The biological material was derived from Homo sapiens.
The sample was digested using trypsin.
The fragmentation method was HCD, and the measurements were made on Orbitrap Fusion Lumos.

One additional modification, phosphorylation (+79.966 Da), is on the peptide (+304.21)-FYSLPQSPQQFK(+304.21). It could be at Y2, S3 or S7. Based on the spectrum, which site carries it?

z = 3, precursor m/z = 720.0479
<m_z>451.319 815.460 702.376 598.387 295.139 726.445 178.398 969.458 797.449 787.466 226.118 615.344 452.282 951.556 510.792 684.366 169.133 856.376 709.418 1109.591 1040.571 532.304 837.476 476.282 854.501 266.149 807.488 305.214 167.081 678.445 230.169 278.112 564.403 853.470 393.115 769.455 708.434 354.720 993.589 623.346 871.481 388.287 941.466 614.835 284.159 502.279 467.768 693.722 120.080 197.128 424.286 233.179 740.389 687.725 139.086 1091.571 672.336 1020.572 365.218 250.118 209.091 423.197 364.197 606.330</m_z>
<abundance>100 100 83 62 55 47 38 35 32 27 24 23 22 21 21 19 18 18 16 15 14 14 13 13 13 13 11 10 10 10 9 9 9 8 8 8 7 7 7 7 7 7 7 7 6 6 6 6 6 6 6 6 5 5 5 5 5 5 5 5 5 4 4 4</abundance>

Site = S7; peptide = (+304.21)-FYSLPQS(+79.97)PQQFK(+304.21). The evidence from b(3) at 702.376, b(4) at 815.460 and b(6) at 1040.571 fits S7 and not S3. Modification at S7 explains b(2) at 615.344, b(3) at 702.376 and b(4) at 815.460; modification at Y2 does not.

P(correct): 0.99
Fragment ions:
mz,ion
451.32,y(1)
815.46,b(4)
702.38,b(3)
598.39,y(2)
726.45,y(3)
797.45,b(4)-H2O
787.47,a(4)
226.12,int PQ
615.34,b(2)
452.28,b(1)
951.56,y(5)
510.79,y(6)-H3PO4^2
684.37,b(3)-H2O
709.42,y(3)-NH3
1109.59,b(7)-H3PO4
1040.57,b(6)
837.48,y(4)-NH3
476.28,y(5)^2
854.50,y(4)
305.21,whole tag
393.12,int PQS(+79.97)
708.43,y(3)-H2O
623.35,y(8)-H3PO4^2
467.77,y(5)-NH3^2
120.08,F immonium
424.29,a(1)
672.34,y(8)^2
1020.57,y(6)-H3PO4